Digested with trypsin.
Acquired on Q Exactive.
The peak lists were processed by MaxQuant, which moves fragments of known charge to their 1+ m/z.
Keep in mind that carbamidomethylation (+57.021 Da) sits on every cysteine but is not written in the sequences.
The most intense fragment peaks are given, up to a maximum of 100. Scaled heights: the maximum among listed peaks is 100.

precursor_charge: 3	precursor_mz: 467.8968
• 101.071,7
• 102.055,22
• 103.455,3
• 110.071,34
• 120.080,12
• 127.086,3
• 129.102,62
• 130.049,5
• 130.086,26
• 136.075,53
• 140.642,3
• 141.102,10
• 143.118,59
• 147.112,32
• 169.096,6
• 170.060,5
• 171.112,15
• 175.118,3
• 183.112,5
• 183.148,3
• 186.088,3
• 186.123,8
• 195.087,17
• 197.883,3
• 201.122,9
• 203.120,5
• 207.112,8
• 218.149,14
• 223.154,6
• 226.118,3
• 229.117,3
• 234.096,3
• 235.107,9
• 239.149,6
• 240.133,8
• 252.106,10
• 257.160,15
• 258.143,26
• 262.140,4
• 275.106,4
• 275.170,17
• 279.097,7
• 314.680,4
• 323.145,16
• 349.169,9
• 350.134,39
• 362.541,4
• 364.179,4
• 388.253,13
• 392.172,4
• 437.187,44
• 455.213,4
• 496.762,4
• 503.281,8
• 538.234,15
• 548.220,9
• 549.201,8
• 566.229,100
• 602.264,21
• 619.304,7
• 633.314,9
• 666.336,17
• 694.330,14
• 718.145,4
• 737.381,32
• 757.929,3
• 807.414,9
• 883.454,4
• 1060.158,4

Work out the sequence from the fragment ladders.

The precursor at m/z 467.8968, charge 3+, has a neutral mass of 1400.669 Da.

y series, read from the C-terminus, starting from water plus a proton (19.018):
y1 147.112: +128.094 = K
y2 275.170: +128.058 = Q
y3 388.253: +113.083 = L/I
y4 503.281: +115.028 = D
y5 666.336: +163.055 = Y
y6 737.381: +71.045 = A
MH+ minus the last y ion: 664.29 = an open gap

With a proton (1.007) as the starting point, the b ladder from the N-terminus reads:
b2 195.087: +194.080 = a gap that may be G + H (this step gives no order)
b3 252.106: +57.019 = G
b4 323.145: +71.039 = A
b5 437.187: +114.042 = N
b6 566.229: +129.042 = E

Across the two ladders, b 566.229 to the complement of y 737.381: 99.07 = V

So far the sequence reads [gap 194.080]GANEVAYDLQK, with masses in place of the unread parts. Any L could be I.

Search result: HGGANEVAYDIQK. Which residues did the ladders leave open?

Gap 194.080 -> HG (194.080)
Whole peptide: calculated 1400.668 Da, measured 1400.669.

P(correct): 0.99
Peak annotations: 147.112 y1+ | 275.170 y2+ | 388.253 y3+ | 503.281 y4+ | 666.336 y5+ | 737.381 y6+ | 195.087 b2+ | 252.106 b3+ | 323.145 b4+ | 437.187 b5+ | 566.229 b6+ | 129.102 y1-H2O+ | 130.086 y1-NH3+ | 257.160 y2-H2O+ | 258.143 y2-NH3+ | 234.096 b3-H2O+ | 548.220 b6-H2O+ | 549.201 b6-NH3+ | 275.106 b6-NH3++ | 538.234 a6+ | 143.118 int. VA-CO | 171.112 int. VA | 186.088 int. AN | 201.122 int. EV-CO | 207.112 int. AY-CO | 229.117 int. EV | 235.107 int. AY | 279.097 int. YD | 350.134 int. AYD | 101.071 immonium Q | 102.055 immonium E | 110.071 immonium H | 136.075 immonium Y